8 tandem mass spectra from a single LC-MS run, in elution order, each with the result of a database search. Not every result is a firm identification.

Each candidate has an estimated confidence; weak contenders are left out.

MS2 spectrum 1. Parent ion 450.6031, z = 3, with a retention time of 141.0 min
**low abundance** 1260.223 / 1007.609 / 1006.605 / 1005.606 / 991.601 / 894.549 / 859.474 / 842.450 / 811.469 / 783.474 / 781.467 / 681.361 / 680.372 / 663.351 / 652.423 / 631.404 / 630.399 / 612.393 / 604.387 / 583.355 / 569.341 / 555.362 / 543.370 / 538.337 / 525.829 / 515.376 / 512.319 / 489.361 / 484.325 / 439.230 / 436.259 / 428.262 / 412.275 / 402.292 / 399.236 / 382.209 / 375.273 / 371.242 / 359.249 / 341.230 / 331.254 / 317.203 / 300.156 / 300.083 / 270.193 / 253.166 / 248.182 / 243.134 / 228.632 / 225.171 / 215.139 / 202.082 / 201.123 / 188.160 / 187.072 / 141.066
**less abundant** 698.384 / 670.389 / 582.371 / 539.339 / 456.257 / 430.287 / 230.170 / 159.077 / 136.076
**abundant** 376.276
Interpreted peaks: 136.076: imm(Y), 159.077: a2, 187.072: b2, 215.139: internal LE-CO, 228.632: b4++, 230.170: intact tag, 243.134: internal LE, 270.193: internal LR, 300.156: b3, 341.230: internal ALR, 359.249: y1-NH3, 376.276: y1, 399.236: internal RLE, 428.262: a4, 439.230: b4-NH3, 456.257: b4, 512.319: internal LRLE, 525.829: y6++, 539.339: y2, 569.341: b5, 582.371: y7++, 652.423: y3, 670.389: a6, 680.372: b6-H2O, 681.361: b6-NH3, 698.384: b6, 781.467: y4, 783.474: a7, 811.469: b7, 894.549: y5
Potential peptides: {"DALRLELYK[TMT6plex]": "very high"}
Precursor mass error: -3.2 ppm; Bonds covered: 7 of 8; Residues whose order the peaks leave open: D1-A2

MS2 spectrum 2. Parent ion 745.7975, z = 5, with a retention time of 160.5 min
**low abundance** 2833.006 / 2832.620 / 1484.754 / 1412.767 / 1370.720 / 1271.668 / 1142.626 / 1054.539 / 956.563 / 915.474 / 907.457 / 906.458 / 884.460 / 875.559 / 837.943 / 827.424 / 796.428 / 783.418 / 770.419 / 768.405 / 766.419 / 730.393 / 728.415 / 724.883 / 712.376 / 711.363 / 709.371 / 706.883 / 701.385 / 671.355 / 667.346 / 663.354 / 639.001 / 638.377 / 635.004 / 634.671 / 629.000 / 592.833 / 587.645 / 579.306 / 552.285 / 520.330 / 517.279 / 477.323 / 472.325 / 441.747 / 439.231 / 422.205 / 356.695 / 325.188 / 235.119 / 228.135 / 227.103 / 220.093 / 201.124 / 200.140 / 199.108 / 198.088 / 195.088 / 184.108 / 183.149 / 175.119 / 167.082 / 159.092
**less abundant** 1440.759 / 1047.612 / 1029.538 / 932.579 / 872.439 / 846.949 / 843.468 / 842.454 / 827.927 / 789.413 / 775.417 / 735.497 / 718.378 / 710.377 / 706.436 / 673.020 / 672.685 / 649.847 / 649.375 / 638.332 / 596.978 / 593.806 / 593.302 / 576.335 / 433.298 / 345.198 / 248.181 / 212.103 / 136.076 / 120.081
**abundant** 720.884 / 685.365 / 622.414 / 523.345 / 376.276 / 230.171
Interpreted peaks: 120.081: imm(F), 159.092: imm(W), 230.171: intact tag, 325.188: internal PNL, 345.198: b1, 376.276: y1, 439.231: internal PNLN, 523.345: y2, 593.302: b7++, 593.806: b7++ iso1, 596.978: b13+++, 622.414: y3, 634.671: b14+++, 635.004: b14+++ iso1, 649.847: b8++, 672.685: b15+++, 673.020: b15+++ iso1, 685.365: b9++, 710.377: b16+++, 712.376: b10-NH3++, 720.884: b10++, 735.497: y4, 789.413: b11++, 837.943: b12++, 875.559: y6-CH4SO, 932.579: y7-CH4SO, 1047.612: y8-CH4SO, 1412.767: a10, 1440.759: b10
Potential peptides: {"[TMT6plex]-DHDRFWVLAAHPNLNLFAAGHDGGM[Oxidation]IVFK[TMT6plex] with an M+2 precursor": "high"}
Bonds covered: 15 of 28; Residues whose order the peaks leave open: H2-V7, F17-M25

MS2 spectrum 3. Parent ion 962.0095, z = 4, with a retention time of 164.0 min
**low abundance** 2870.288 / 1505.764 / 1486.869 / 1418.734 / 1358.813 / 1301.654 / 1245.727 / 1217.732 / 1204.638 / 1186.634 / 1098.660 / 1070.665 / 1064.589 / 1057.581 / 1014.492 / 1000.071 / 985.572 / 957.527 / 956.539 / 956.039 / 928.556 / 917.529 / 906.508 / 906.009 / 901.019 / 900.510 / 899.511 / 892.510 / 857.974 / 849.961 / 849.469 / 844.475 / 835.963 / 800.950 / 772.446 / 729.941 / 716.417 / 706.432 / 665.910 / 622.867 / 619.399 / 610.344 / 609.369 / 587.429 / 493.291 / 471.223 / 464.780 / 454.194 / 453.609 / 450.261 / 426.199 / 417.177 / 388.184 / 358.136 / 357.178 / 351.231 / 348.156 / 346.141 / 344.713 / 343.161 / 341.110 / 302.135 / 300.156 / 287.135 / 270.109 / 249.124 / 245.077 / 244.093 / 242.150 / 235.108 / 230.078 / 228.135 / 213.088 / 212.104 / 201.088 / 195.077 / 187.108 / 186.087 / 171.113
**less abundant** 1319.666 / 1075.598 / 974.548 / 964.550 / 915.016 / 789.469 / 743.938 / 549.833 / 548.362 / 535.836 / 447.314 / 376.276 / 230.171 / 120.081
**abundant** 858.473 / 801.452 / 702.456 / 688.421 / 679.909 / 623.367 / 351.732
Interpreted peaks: 120.081: imm(F), 171.113: internal GL, 186.087: internal GQ, 187.108: internal SV, 201.088: internal AE, 213.088: internal DP, 228.135: internal NI, 230.078: internal DN, 230.171: intact tag, 235.108: internal FS, 242.150: internal LQ, 244.093: internal QD, 245.077: internal DE, 287.135: internal TGQ, 300.156: internal EGL, 302.135: internal SVD, 343.161: internal DNI, 344.713: y5-H2O++, 348.156: internal AEF, 351.732: b2++, 357.178: internal LQD, 358.136: internal QDN, 376.276: y1, 447.314: y2, 464.780: b4++, 471.223: internal LQDN, 493.291: b5++, 548.362: y3, 549.833: b6++, 587.429: b1, 619.399: y4, 623.367: b7++, 679.909: b8++, 688.421: y5-H2O, 702.456: b2, 706.432: y5, 743.938: b9++, 789.469: y6-CH4SO, 801.452: b10++, 849.469: b11-H2O++, 849.961: b11-NH3++, 858.473: b11++, 906.009: b12-H2O++, 906.508: b12-NH3++, 915.016: b12++, 917.529: y7-CH4SO, 928.556: b4, 956.039: b13-NH3++, 956.539: b13-NH3++ iso1, 964.550: b13++, 974.548: y8-CH4SO, 985.572: b5, 1000.071: b14++, 1064.589: b15++, 1070.665: a6, 1075.598: y9-CH4SO, 1098.660: b6, 1204.638: y10-CH4SO, 1217.732: a7, 1245.727: b7, 1319.666: y11-CH4SO, 1358.813: b8, 1418.734: y12-CH4SO, 1486.869: b9, 1505.764: y13-CH4SO
Potential peptides: {"[TMT6plex]-K[TMT6plex]DPEGLFLQDNIVAEFSVDETGQM[Oxidation]SATAK[TMT6plex] with an M+1 precursor": "high"}
Bonds covered: 19 of 28; Residues whose order the peaks leave open: P3-E4, F16-M24

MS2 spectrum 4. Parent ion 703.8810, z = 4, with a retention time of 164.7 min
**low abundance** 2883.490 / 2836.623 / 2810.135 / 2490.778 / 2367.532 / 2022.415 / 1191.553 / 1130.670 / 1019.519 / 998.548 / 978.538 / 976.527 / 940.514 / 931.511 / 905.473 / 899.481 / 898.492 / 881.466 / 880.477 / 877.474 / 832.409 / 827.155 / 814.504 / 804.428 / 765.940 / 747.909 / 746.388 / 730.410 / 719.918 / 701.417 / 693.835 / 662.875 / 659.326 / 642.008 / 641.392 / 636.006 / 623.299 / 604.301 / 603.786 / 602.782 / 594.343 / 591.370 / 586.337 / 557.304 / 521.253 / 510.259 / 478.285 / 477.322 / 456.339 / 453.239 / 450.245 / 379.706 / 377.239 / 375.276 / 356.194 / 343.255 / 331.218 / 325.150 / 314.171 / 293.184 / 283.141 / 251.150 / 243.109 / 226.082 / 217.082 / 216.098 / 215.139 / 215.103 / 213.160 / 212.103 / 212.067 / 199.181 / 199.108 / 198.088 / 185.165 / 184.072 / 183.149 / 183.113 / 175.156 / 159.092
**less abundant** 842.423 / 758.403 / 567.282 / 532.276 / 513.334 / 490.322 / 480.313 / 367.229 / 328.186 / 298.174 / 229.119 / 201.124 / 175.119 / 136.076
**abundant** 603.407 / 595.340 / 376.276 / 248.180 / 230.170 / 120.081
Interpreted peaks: 120.081: imm(F), 136.076: imm(Y), 230.170: intact tag, 298.174: b3++, 328.186: internal IVD, 356.194: internal NQI, 367.229: b1, 376.276: y1, 379.706: b4++, 450.245: y5++, 453.239: b5++, 480.313: b2, 510.259: b6++, 513.334: y2, 567.282: b7++, 595.340: b3, 641.392: y3, 730.410: a4, 758.403: b4, 877.474: a5, 881.466: y5-H2O, 899.481: y5, 905.473: b5, 998.548: y6, 1019.519: b6
Potential peptides: {"[TMT6plex]-HIDYFNNQIIVDLVEQ[Deamidated]QHK[TMT6plex]": "high"}
Precursor mass error: -0.4 ppm; Bonds covered: 12 of 18; Residues whose order the peaks leave open: Q8-L13, E15-Q16

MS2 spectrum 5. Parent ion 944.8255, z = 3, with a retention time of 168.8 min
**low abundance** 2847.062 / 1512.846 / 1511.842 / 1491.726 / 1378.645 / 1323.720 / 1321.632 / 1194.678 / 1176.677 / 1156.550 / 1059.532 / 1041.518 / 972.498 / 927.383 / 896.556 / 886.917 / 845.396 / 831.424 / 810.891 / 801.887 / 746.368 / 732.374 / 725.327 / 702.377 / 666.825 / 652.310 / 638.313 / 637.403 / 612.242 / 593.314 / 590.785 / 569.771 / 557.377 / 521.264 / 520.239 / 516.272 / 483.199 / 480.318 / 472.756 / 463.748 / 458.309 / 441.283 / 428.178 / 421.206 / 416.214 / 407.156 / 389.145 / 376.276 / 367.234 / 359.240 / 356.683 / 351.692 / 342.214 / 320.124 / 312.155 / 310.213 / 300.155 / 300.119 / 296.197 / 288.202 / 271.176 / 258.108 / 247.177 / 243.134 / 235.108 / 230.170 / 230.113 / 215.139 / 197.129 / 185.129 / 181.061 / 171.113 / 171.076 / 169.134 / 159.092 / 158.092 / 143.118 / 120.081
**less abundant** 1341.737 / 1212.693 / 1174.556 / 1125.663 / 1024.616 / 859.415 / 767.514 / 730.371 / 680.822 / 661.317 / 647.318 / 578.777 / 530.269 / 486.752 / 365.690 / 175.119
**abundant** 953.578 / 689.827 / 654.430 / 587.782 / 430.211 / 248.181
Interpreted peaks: 120.081: imm(F), 143.118: internal GL-CO, 158.092: y1-NH3, 169.134: internal PV-CO, 171.113: internal GL, 175.119: y1, 185.129: internal AI, 197.129: internal PV, 215.139: internal EL-CO, 230.113: internal TAG, 230.170: intact tag, 243.134: internal EL, 258.108: internal AGE, 271.176: y2-NH3, 288.202: y2, 296.197: internal PVV, 300.155: internal GLE, 310.213: internal IPV, 320.124: internal DFG, 342.214: y3-NH3, 356.683: b4-H2O++, 359.240: y3, 365.690: b4++, 367.234: internal PVVA, 407.156: internal SDFG, 421.206: b5-H2O++, 430.211: b5++, 441.283: y4-NH3, 458.309: y4, 480.318: internal PVVAI, 486.752: b6++, 521.264: b7-H2O++, 530.269: b7++, 557.377: y5, 578.777: b8-H2O++, 587.782: b8++, 593.314: b3, 637.403: y6-NH3, 652.310: b9-H2O++, 654.430: y6, 661.317: b9++, 680.822: b10-H2O++, 689.827: b10++, 702.377: a4, 730.371: b4, 746.368: b11++, 767.514: y7, 801.887: b12-H2O++, 810.891: b12++, 831.424: a5, 845.396: b13-H2O++, 859.415: b5, 896.556: y8, 953.578: y9, 972.498: b6, 1024.616: y10, 1041.518: b7-H2O, 1059.532: b7, 1125.663: y11, 1156.550: b8-H2O, 1174.556: b8, 1194.678: y12-H2O, 1212.693: y12, 1321.632: b9, 1323.720: y13-H2O, 1341.737: y13, 1378.645: b10, 1491.726: b11, 1511.842: y15, 1512.846: y15 iso1
Potential peptides: {"[TMT6plex]-TFS[Formyl]HELSDFGLESTAGEIPVVAIR": "low", "[TMT6plex]-T[Formyl]FSHELSDFGLESTAGEIPVVAIR": "low"}

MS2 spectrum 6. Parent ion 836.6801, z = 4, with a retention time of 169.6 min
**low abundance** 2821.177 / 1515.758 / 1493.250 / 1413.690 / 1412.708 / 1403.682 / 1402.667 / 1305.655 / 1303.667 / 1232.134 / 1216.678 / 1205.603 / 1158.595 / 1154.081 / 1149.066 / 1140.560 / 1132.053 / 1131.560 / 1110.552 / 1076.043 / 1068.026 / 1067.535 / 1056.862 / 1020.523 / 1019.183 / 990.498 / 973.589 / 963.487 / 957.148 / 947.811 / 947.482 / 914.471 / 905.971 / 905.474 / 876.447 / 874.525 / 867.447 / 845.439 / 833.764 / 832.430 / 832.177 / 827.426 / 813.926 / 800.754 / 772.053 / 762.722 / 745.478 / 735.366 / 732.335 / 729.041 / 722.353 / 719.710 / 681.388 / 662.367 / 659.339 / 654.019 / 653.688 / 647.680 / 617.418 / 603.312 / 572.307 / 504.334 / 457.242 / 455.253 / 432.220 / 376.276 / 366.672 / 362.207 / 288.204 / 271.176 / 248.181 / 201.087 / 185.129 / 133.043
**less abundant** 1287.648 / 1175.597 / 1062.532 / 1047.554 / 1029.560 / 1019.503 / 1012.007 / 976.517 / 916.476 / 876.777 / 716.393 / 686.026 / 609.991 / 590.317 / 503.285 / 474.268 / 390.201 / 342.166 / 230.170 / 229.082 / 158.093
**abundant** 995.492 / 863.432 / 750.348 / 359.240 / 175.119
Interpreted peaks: 133.043: imm(C(cam)), 158.093: y1-NH3, 175.119: y1, 185.129: internal LA, 201.087: internal AE, 230.170: intact tag, 271.176: y2-NH3, 288.204: y2, 359.240: y3, 362.207: a1, 390.201: b1, 457.242: y4-NH3, 474.268: y4, 503.285: b2, 572.307: b3-H2O, 590.317: b3, 603.312: y5, 609.991: y15+++, 647.680: b14+++, 686.026: b15+++, 716.393: y6, 722.353: a4, 729.041: b16+++, 732.335: b4-H2O, 750.348: b4, 772.053: b17+++, 827.426: y21+++, 832.177: precursor-NH3++++, 832.430: precursor-NH3++++ iso1, 845.439: y7, 863.432: b5, 876.447: b20+++, 876.777: b20+++ iso1, 905.474: y15-H2O++, 905.971: y15-NH3++, 914.471: y15++, 916.476: y8, 947.482: y24+++, 947.811: y24+++ iso1, 957.148: b22+++, 963.487: y16-NH3++, 976.517: b6, 995.492: b23+++, 1012.007: y17-NH3++, 1019.183: b24+++, 1020.523: y17++, 1029.560: y9, 1047.554: b7, 1056.862: b25+++, 1076.043: y18-NH3++, 1149.066: b17-NH3++, 1158.595: y10, 1205.603: b18-NH3++, 1232.134: y21-NH3++, 1287.648: y11, 1303.667: b9, 1305.655: b20-NH3++, 1402.667: y12, 1403.682: y12 iso1, 1515.758: b11
Potential peptides: {"[TMT6plex]-C[Carbamidomethyl]LSC[Carbamidomethyl]ILAQQPDRLRDEELAELEDALR with an M+1 precursor": "very high"}
Bonds covered: 21 of 25; Residues whose order the peaks leave open: P10-D11, R12-R14

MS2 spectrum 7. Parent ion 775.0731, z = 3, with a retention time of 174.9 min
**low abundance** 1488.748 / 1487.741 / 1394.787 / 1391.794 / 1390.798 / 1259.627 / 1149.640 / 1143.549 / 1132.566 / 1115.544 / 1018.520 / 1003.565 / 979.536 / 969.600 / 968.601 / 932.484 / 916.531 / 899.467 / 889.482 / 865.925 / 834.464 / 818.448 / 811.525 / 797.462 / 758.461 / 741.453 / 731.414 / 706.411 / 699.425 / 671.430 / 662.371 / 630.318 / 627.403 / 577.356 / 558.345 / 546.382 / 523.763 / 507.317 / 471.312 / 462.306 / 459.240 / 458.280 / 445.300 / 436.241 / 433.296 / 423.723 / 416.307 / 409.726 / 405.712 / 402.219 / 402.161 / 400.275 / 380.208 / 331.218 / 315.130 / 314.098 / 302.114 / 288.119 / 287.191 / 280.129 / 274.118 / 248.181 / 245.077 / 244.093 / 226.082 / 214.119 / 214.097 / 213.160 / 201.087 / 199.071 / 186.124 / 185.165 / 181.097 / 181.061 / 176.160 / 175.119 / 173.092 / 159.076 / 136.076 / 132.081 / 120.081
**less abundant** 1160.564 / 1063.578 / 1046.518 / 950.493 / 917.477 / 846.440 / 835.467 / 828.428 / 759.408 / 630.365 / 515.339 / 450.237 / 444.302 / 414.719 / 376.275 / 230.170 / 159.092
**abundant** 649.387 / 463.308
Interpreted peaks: 159.076: internal SA, 159.092: imm(W), 173.092: internal AE-CO, 185.165: internal VI-CO, 186.124: internal NV-CO, 201.087: internal AE, 213.160: internal VI, 214.119: internal NV, 226.082: internal EN-H2O, 230.170: intact tag, 244.093: internal EN, 245.077: internal DE, 274.118: internal WS, 288.119: internal ESA, 302.114: internal DW, 315.130: internal AEN, 331.218: b1, 376.275: y1, 402.161: internal SAEN, 409.726: y4-NH3++, 416.307: a2, 444.302: b2, 445.300: y2-H2O, 463.308: y2, 515.339: b3, 630.365: b4, 649.387: y3, 731.414: a5, 759.408: b5, 818.448: a6, 828.428: b6-H2O, 835.467: y4, 846.440: b6, 889.482: a7, 899.467: b7-H2O, 917.477: b7, 932.484: y5-H2O, 950.493: y5, 1018.520: a8, 1046.518: b8, 1063.578: y6, 1132.566: a9, 1160.564: b9, 1259.627: b10, 1487.741: b12, 1488.748: b12 iso1
Potential peptides: {"[TMT6plex]-TIADESAENVIDWWSK[TMT6plex] with an M+1 precursor": "very high"}
Bonds covered: 15 of 15; Residues whose order the peaks leave open: none

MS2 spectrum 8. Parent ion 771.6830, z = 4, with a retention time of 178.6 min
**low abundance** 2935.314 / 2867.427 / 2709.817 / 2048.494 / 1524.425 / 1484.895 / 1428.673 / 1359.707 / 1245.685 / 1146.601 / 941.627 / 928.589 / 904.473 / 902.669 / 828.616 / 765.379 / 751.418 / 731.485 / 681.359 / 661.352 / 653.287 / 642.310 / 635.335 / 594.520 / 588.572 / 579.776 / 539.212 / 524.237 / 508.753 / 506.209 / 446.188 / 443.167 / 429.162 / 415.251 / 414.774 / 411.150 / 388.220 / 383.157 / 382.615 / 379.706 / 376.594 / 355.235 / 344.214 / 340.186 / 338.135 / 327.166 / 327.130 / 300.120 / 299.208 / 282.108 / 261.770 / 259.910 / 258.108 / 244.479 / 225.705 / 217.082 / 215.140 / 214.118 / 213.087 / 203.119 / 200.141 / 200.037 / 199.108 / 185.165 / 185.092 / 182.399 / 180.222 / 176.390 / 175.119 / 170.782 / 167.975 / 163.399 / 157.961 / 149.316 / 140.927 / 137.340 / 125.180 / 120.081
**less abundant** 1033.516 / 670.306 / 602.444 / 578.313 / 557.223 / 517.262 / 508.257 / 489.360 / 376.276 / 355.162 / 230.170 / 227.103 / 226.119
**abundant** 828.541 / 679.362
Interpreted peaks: 185.092: internal PD-CO, 199.108: internal TP, 213.087: internal PD, 214.118: internal VGG, 217.082: internal SE, 226.119: internal PQ, 227.103: internal PE, 230.170: intact tag, 258.108: internal QE, 282.108: internal PDS-H2O, 300.120: internal PDS, 327.166: internal TPQ, 340.186: internal LPE, 344.214: b1, 355.162: internal PQE, 355.235: internal QLL, 376.276: y1, 414.774: y5++, 415.251: b2, 429.162: internal PDSE, 489.360: y2, 557.223: internal PDSEQ, 578.313: b3, 602.444: y3, 661.352: b4-H2O, 670.306: internal PDSEQL, 679.362: b4, 731.485: y4, 828.541: y5, 904.473: b6, 941.627: y6, 1033.516: b7, 1146.601: b8, 1359.707: b11
Potential peptides: {"[TMT6plex]-NAYTPQEIVGGIPDSEQLLPELLK[TMT6plex] with an M+1 precursor": "very high"}
Bonds covered: 14 of 23; Residues whose order the peaks leave open: P5-Q6, V9-G11, I12-L18

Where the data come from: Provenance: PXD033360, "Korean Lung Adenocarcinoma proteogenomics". The sample was sourced from Homo sapiens. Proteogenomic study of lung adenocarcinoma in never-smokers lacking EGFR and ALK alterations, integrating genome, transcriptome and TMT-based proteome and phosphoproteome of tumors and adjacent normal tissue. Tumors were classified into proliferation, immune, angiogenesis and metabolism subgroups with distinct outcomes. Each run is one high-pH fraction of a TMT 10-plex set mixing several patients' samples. Proteins were subjected to digestion with trypsin. Peptides were fragmented with HCD and the spectra were recorded on Q Exactive.